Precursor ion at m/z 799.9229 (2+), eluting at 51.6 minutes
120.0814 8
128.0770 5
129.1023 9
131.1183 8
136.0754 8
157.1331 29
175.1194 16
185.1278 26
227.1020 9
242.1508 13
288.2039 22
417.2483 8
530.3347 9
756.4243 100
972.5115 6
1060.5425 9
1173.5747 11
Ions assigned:
175.1194,y1
288.2039,y2
417.2483,y3
530.3347,y4
756.4243,y6
972.5115,y8
1173.5747,y10
185.1278,b2
157.1331,a2
227.1020,int(PE)
242.1508,int(LQ)
Plausible peptides:
1) AILQNSTDPEIELR (0.99)
PTMs: none | Theoretical neutral mass: 1597.8312 Da | Backbone bonds with an ion: 8 of 13 | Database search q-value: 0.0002 | Precursor neutral mass: 1597.831 Da | Residues the ladder does not order: A1-I2, L3-Q4, N5-S6, T7-D8, P9-E10

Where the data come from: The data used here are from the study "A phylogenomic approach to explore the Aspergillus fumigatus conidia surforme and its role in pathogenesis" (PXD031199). Experimental condition: material: conidial surface peptides (trypsin shaving); medium: potato dextrose agar. Digestion protease: trypsin. The mass spectrometer was Q Exactive HF.